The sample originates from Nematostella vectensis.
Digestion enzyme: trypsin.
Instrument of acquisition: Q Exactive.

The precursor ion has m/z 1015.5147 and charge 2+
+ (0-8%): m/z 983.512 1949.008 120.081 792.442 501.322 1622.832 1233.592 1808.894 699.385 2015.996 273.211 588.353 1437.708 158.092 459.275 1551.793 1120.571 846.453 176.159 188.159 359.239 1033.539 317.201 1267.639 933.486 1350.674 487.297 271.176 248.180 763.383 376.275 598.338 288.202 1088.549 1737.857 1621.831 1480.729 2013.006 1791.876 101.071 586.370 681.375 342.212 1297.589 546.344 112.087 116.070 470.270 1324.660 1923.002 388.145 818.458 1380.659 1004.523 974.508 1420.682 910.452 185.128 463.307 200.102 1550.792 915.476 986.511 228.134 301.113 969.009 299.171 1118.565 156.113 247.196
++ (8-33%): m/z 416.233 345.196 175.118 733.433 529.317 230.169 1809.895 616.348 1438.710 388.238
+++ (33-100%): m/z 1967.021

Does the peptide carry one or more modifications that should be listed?
Yes - a TMT 6/10/11-plex tag on the N-terminus and oxidation on M5.

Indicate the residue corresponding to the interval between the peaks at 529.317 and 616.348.
The gap equals 87.031 and corresponds to serine (S), which has a residue mass of 87.032.

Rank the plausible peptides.
[TMT6plex]-DALSM[Oxidation]FSANDFVQALR, probability 99%

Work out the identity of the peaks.
immonium Q	101.071
immonium R-NH3	112.087
immonium F	120.081
y1-NH3	158.092
y1	175.118
tag ion	230.169
y2-NH3	271.176
y2	288.202
int. VQA	299.171
int. AND	301.113
a1	317.201
y3-NH3	342.212
b1	345.196
y3	359.239
int. SAND	388.145
a2	388.238
b2	416.233
y4-NH3	470.270
y4	487.297
a3	501.322
b3	529.317
y5	586.370
a4	588.353
b4-H2O	598.338
b4	616.348
b5-CH4SO	699.385
y6	733.433
b5	763.383
b6-CH4SO	846.453
b6	910.452
b7-CH4SO	933.486
prec-CH4SO²⁺	983.512
b8-CH4SO	1004.523
y9	1033.539
b9-CH4SO	1118.565
y10	1120.571
b10-CH4SO	1233.592
y11	1267.639
b10	1297.589
y12-CH4SO	1350.674
b11-CH4SO	1380.659
y13-CH4SO	1437.708
y14-CH4SO	1550.792
y15-CH4SO	1621.831

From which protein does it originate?
Uncharacterized protein (NEMVEDRAFT_v1g188642, A7SDW7), residues 369 to 384.

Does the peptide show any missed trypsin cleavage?
No missed cleavages.

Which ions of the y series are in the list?
y1, y2, y3, y4, y5, y6, y9, y10 and y11.